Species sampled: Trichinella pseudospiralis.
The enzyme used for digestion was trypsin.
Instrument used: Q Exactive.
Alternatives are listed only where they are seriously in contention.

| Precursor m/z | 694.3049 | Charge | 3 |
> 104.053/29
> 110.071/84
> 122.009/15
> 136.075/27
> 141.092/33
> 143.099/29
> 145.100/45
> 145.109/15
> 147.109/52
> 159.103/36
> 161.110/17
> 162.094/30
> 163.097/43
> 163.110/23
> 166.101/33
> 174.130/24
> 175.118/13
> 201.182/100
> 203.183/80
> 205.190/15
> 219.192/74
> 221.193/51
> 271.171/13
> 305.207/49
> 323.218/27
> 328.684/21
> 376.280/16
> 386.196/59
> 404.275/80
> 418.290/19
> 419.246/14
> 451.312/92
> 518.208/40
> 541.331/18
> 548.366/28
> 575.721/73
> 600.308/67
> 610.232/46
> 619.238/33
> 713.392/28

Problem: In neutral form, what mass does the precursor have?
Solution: That works out to 2079.893 Da: (m/z − 1.00728) × 3.

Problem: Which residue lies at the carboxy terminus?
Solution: Lysine, symbol K.

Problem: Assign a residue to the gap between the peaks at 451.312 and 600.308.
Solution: Here the gap is 148.996, a match for cysteine (C) with methylthio (MMTS) blocking with its residue mass of 148.997.

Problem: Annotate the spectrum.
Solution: 451.312 (y1 +K(itraq8)), 600.308 (y2 +C(mmts)), 713.392 (y3 +L), 404.275 (b1 +(itraq8)-V), 541.331 (b2 +H), 271.171 (b2++), 328.684 (b3++ +D), 386.196 (b4++ +D), 518.208 (b6++ +C(mmts)D), 575.721 (b7++ +D), 619.238 (b8++ +S), 610.232 (b8-H2O++), 376.280 (a1), 104.053 (immonium M), 110.071 (immonium H), 305.207 (cleaved tag)

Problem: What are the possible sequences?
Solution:
- (itraq8)-VHDDC(mmts)DDSMLC(mmts)K(itraq8): 0.99